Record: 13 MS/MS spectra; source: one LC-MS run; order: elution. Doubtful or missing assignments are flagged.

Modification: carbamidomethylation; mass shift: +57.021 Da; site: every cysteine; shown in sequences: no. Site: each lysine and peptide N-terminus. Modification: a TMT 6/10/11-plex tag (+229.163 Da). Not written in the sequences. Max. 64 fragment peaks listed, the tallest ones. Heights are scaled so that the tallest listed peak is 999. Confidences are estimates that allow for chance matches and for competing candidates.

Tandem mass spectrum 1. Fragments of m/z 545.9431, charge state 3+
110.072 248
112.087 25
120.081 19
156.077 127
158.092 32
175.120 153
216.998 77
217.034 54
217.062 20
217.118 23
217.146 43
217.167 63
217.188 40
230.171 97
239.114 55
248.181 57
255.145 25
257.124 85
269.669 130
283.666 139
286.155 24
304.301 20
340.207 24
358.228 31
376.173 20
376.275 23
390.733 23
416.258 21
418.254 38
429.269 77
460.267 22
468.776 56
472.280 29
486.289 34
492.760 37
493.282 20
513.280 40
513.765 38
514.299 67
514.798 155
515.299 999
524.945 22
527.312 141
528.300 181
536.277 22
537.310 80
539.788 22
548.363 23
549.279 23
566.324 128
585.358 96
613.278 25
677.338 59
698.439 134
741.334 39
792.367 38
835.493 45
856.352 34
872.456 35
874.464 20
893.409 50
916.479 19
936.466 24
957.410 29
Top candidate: QAHLTN[+0.9840]QYM[+15.9949]QR
ID confidence: 95%
Chemical formula: C66[13C]4H111N20[15N]O22S; Organism: Rattus norvegicus
Explained peaks: y1 = 175.120, y4 = 613.278, y5 = 741.334, y6 = 856.352, y7 = 957.410, b1 = 358.228, b2 = 429.269, b3 = 566.324, b3^2 = 283.666, b4^2 = 340.207, b5^2 = 390.733, y1-NH3 = 158.092, y4-CH4SO = 549.279, y5-CH4SO = 677.338, y6-CH4SO = 792.367, y7-CH4SO = 893.409, imm(H) = 110.072, imm(R-NH3) = 112.087, whole tag = 230.171

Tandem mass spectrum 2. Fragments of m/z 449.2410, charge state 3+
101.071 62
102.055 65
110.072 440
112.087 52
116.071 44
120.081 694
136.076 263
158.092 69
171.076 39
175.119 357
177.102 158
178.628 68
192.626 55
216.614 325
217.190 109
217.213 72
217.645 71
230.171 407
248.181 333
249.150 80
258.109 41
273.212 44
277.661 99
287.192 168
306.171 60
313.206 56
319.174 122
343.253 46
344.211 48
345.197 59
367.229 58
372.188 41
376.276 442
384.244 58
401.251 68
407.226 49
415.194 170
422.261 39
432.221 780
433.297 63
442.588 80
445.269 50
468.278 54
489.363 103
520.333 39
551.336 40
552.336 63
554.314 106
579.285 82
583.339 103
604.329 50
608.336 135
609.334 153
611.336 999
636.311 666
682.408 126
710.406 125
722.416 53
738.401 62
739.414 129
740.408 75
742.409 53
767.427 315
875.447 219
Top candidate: GPP[+15.9949]GGVGFP[+15.9949]GSR
ID confidence: 75%
Alternatives: other 25%
Explained peaks: y1 = 175.119, y3 = 319.174, y4 = 432.221, y4^2 = 216.614, y5 = 579.285, y6 = 636.311, b1 = 287.192, b2 = 384.244, b4 = 554.314, b5 = 611.336, b6 = 710.406, b7 = 767.427, y1-NH3 = 158.092, y4-NH3 = 415.194, a5 = 583.339, a6 = 682.408, internal P[+15.9949]G = 171.076, internal P[+15.9949]GS = 258.109, imm(R-NH3) = 112.087, imm(F) = 120.081, whole tag = 230.171

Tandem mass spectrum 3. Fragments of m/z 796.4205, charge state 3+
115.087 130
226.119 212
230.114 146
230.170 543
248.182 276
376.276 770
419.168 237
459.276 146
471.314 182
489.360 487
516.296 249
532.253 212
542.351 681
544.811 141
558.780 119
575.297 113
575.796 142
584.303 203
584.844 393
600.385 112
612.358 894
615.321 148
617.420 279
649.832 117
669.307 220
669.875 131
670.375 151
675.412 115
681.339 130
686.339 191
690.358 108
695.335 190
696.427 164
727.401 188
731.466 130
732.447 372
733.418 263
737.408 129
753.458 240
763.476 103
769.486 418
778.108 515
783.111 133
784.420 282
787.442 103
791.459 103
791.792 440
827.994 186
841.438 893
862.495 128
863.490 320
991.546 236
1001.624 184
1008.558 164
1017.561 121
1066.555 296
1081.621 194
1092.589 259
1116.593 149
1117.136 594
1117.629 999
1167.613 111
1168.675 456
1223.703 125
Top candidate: ASAGPGGGGPQTQTQMN[+0.9840]QLK
ID confidence: 95%
Chemical formula: C94[13C]8H169N27[15N]2O34S; Organism: Rattus norvegicus
Explained peaks: y1 = 376.276, y2 = 489.360, y3 = 617.420, y4 = 732.447, y5 = 863.490, y6 = 991.546, y7 = 1092.589, b3 = 459.276, b4 = 516.296, b6 = 670.375, b7 = 727.401, b8 = 784.420, b9 = 841.438, b11 = 1066.555, b12 = 1167.613, y3-NH3 = 600.385, internal AGP = 226.119, whole tag = 230.170

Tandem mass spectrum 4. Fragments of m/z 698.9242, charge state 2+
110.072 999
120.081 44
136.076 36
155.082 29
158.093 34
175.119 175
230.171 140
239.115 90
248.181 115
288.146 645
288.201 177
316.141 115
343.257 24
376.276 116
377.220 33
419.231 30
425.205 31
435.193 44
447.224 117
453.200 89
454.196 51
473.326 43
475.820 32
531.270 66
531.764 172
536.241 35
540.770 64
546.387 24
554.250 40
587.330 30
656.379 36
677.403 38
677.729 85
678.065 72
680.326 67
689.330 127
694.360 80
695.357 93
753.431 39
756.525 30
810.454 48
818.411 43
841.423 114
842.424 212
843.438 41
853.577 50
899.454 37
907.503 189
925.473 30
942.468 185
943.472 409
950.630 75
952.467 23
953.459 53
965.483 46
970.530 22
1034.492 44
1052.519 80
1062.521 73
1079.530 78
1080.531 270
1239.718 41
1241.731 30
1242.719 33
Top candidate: GCPPPIAVK
ID confidence: 65%
Alternatives: other 35%
Explained peaks: y1 = 376.276, y3 = 546.387, y5 = 756.525, y6 = 853.577, y7 = 950.630, y7^2 = 475.820, b2 = 447.224, a2 = 419.231, whole tag = 230.171

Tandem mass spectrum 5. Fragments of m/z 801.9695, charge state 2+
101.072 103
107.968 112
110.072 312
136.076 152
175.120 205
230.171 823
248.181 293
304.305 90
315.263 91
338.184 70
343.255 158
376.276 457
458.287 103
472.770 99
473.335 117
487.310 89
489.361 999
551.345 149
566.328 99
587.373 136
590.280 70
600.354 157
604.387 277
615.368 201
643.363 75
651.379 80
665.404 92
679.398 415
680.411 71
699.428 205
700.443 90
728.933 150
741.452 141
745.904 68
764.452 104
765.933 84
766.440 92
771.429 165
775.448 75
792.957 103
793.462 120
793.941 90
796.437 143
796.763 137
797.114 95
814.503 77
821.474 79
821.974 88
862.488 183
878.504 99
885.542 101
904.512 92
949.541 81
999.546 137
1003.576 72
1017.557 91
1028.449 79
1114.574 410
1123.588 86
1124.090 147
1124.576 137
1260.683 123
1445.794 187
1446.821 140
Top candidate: IGAEVYHN[+0.9840]LK
ID confidence: 99%
Chemical formula: C68[13C]8H121N15[15N]2O20
Explained peaks: y1 = 376.276, y2 = 489.361, y3 = 604.387, y4 = 741.452, y5 = 904.512, y6 = 1003.576, y9 = 1260.683, b1 = 343.255, b4 = 600.354, b5 = 699.428, b6 = 862.488, b7 = 999.546, b8 = 1114.574, a1 = 315.263, precursor-H2O^2 = 792.957, precursor-NH3^2 = 793.462, imm(H) = 110.072, imm(Y) = 136.076, whole tag = 230.171

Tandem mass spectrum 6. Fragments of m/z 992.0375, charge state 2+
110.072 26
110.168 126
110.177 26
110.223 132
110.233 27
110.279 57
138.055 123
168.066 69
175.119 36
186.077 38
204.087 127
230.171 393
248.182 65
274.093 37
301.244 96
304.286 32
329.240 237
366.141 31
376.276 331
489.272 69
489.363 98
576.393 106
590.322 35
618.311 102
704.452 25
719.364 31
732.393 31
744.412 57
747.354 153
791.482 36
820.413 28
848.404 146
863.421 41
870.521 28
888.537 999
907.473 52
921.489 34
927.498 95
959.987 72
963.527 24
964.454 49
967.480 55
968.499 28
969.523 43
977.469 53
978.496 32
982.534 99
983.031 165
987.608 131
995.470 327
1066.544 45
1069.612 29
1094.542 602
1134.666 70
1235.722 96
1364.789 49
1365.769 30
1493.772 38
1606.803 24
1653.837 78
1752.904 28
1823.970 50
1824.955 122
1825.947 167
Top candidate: VCEETFVPSQSLK at M+1
ID confidence: 99%
Chemical formula: C82[13C]8H146N18[15N]2O27S; Organism: Rattus norvegicus
Explained peaks: y1 = 376.276, y2 = 489.363, y3 = 576.393, y4 = 704.452, y5 = 791.482, y6 = 888.537, y7 = 987.608, y8 = 1134.666, y9 = 1235.722, y12 = 1653.837, b1 = 329.240, b2 = 489.272, b3 = 618.311, b4 = 747.354, b5 = 848.404, b6 = 995.470, b7 = 1094.542, b12 = 1606.803, y6-H2O = 870.521, b6-H2O = 977.469, a1 = 301.244, a3 = 590.322, a4 = 719.364, a5 = 820.413, a6 = 967.480, a7 = 1066.544, precursor-H2O^2 = 982.534, precursor-NH3^2 = 983.031, whole tag = 230.171

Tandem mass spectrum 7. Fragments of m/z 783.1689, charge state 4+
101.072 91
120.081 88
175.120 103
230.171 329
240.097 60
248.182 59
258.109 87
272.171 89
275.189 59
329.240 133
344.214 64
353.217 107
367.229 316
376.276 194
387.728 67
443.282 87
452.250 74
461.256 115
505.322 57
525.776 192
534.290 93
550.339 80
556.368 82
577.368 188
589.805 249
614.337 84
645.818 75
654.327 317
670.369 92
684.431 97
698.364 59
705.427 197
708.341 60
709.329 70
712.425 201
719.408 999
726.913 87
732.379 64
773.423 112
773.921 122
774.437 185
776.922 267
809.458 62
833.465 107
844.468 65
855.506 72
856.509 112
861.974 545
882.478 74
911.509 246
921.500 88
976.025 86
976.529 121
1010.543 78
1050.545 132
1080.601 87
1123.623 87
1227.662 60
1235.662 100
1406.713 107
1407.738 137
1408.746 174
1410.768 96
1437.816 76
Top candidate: HPLQSEEQEVGIDPLFSYSNKPR at M+1
ID confidence: 99%
Chemical formula: C134[13C]8H220N34[15N]2O43
Explained peaks: y1 = 175.120, y2 = 272.171, y7 = 1080.601, y8 = 1227.662, y8^2 = 614.337, y10 = 1437.816, y10^2 = 719.408, y11^2 = 776.922, y12^2 = 833.465, y13^2 = 861.974, y14^2 = 911.509, y15^2 = 976.025, b1 = 367.229, b3 = 577.368, b4 = 705.427, b4^2 = 353.217, b6 = 921.500, b6^2 = 461.256, b7 = 1050.545, b7^2 = 525.776, b8^2 = 589.805, b9^2 = 654.327, b10 = 1406.713, b11^2 = 732.379, b4-H2O^2 = 344.214, b5-H2O^2 = 387.728, b6-H2O^2 = 452.250, b9-NH3^2 = 645.818, internal EQ-H2O = 240.097, internal EQ = 258.109, imm(Q) = 101.072, imm(F) = 120.081, whole tag = 230.171, y15^2 iso1 = 976.529

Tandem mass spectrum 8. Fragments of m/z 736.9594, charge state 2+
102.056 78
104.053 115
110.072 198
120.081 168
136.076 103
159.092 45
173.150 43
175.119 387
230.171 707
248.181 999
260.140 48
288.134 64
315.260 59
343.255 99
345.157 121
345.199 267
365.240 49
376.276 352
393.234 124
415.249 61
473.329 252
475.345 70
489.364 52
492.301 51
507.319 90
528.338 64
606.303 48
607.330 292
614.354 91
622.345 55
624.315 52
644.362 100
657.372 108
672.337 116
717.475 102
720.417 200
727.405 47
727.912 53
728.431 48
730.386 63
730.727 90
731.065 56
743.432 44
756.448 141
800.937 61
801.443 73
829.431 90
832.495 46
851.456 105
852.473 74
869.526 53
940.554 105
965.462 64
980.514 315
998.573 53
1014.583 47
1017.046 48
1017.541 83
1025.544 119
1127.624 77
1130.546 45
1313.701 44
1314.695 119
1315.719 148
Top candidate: GQILN[+0.9840]LEVK
ID confidence: 90%
Chemical formula: C61[13C]8H119N13[15N]2O19
Explained peaks: y1 = 376.276, y2 = 475.345, y4 = 717.475, y5 = 832.495, b2 = 415.249, b3 = 528.338, b5 = 756.448, b6 = 869.526, b7 = 998.573, precursor-NH3^2 = 728.431, imm(E) = 102.056, whole tag = 230.171

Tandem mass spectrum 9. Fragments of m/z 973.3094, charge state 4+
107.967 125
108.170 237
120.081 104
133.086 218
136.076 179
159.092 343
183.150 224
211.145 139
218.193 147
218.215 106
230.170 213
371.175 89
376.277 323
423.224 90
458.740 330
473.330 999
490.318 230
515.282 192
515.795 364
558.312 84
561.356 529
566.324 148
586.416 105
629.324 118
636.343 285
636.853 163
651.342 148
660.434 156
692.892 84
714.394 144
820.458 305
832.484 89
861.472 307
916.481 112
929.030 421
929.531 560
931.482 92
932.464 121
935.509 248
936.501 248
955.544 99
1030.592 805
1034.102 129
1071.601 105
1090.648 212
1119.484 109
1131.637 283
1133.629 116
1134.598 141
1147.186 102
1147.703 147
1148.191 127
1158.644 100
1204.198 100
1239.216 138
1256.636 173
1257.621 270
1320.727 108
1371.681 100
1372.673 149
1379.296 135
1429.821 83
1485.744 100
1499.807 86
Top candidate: YSHDIALLELDKPLILNSYVTPICVANK at M+3
ID confidence: 98%
Chemical formula: C170[13C]12H295N38[15N]3O49S; Organism: Rattus norvegicus
Explained peaks: y1 = 376.277, y2 = 490.318, y3 = 561.356, y4 = 660.434, y5 = 820.458, y7 = 1030.592, y7^2 = 515.795, y8 = 1131.637, y8^2 = 566.324, y21^2 = 1429.821, b5^2 = 423.224, b6 = 916.481, b6^2 = 458.740, b7^2 = 515.282, b9^2 = 636.343, b10^2 = 692.892, b11 = 1499.807, b12^2 = 929.030, b14^2 = 1034.102, b15^2 = 1090.648, b16^2 = 1147.186, b17^2 = 1204.198, b18-NH3^2 = 1239.216, b19-NH3^2 = 1320.727, internal PL-CO = 183.150, internal PL = 211.145, internal PIC = 371.175, imm(Y) = 136.076, whole tag = 230.170, b12^2 iso1 = 929.531

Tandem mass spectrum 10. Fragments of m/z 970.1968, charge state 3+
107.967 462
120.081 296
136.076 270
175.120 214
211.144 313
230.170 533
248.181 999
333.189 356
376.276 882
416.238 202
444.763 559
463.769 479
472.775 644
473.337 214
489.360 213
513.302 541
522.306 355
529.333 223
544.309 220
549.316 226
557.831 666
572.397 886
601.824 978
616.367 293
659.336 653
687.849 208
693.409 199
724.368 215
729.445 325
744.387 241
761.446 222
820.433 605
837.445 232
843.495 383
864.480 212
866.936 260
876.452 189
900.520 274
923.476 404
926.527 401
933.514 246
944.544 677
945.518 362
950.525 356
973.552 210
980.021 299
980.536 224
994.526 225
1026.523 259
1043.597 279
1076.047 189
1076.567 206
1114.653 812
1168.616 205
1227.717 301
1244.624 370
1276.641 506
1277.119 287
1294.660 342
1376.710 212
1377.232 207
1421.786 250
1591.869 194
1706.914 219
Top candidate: ADKDQAN[+0.9840]DGLSSALLILYLDSAR
ID confidence: 98%
Chemical formula: C121[13C]8H212N30[15N]2O43
Explained peaks: y1 = 175.120, y3 = 333.189, y6 = 724.368, y7 = 837.445, y8 = 950.525, y13 = 1421.786, y16 = 1706.914, b2 = 416.238, b4^2 = 444.763, b6^2 = 544.309, b7^2 = 601.824, b8^2 = 659.336, b9^2 = 687.849, b10^2 = 744.387, b13^2 = 866.936, b14^2 = 923.476, b15^2 = 980.021, y7-NH3 = 820.433, y8-NH3 = 933.514, imm(Y) = 136.076, whole tag = 230.170

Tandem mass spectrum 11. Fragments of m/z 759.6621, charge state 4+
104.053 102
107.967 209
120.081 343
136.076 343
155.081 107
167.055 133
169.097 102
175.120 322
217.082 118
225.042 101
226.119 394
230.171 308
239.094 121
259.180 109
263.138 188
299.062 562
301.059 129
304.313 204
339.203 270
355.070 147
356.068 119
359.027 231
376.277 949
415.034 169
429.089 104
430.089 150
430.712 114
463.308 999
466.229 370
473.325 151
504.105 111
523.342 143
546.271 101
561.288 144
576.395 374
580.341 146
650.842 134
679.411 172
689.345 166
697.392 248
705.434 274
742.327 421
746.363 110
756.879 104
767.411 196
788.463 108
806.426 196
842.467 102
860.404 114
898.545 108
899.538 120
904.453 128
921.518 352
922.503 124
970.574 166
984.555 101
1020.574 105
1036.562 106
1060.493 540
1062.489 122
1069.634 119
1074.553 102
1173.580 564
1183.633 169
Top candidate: MEAQGNAELPQLLGAVYVSEELSK at M+1
ID confidence: 98%
Chemical formula: C128[13C]8H222N30[15N]2O43S; Organism: Rattus norvegicus
Explained peaks: y1 = 376.277, y2 = 463.308, y3 = 576.395, y4 = 705.434, y6 = 921.518, y7 = 1020.574, y8 = 1183.633, b3 = 561.288, b4 = 689.345, b5 = 746.363, b6 = 860.404, b8 = 1060.493, b9 = 1173.580, internal LPQ = 339.203, internal PQLLGA = 580.341, imm(M) = 104.053, imm(Y) = 136.076, whole tag = 230.171

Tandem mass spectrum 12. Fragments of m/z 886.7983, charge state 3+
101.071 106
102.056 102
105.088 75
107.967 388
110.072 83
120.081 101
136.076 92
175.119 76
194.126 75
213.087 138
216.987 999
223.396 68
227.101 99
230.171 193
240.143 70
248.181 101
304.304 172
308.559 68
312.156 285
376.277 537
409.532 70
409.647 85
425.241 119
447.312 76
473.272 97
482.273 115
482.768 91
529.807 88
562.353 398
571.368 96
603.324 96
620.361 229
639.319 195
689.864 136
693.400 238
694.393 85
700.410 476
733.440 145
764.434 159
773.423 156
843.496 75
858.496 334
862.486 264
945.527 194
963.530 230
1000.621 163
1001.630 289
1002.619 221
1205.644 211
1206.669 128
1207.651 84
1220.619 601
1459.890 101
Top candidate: ATAFLETLEMTPETEAMWK at M+1
ID confidence: 99%
Chemical formula: C114[13C]8H191N23[15N]2O36S2
Explained peaks: y1 = 376.277, y2 = 562.353, y3 = 693.400, y4 = 764.434, y8 = 1220.619, b4 = 620.361, b5 = 733.440, b6 = 862.486, b7 = 963.530, b9 = 1205.644, b7-H2O = 945.527, imm(E) = 102.056, imm(F) = 120.081, whole tag = 230.171

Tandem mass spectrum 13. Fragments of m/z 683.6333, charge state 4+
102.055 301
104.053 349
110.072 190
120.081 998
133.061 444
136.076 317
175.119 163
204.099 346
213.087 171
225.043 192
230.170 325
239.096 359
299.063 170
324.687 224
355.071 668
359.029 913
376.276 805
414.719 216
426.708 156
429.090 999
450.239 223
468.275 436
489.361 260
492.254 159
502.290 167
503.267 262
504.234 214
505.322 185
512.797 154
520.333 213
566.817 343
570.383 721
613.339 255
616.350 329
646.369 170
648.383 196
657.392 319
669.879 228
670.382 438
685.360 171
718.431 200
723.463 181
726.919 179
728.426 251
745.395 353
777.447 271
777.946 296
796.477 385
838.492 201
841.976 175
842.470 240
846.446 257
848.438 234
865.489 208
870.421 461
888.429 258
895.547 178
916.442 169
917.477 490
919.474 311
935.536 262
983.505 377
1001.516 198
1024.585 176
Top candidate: LLNPEVEAEQILMSPN[+0.9840]SFIK
ID confidence: 90%
Chemical formula: C118[13C]8H205N25[15N]2O37S; Organism: Rattus norvegicus
Explained peaks: y1 = 376.276, y2 = 489.361, y4 = 723.463, y5 = 838.492, y6 = 935.536, y6^2 = 468.275, b3 = 570.383, b5 = 796.477, b6 = 895.547, b7 = 1024.585, imm(E) = 102.055, imm(M) = 104.053, imm(F) = 120.081, whole tag = 230.170

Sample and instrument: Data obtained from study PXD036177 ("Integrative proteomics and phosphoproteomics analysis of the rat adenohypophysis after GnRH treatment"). organism=Rattus norvegicus. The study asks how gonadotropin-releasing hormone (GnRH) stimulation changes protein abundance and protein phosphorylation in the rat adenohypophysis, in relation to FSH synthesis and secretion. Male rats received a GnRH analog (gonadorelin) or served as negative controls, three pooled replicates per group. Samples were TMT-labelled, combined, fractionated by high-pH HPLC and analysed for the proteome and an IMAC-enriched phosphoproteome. Recorded for this sample: material: adenohypophysis; multiplexed conditions: negative control and GnRH (gonadorelin) treated. The peptides come from proteins digested with trypsin. Instrument: Q Exactive HF; fragmentation: HCD.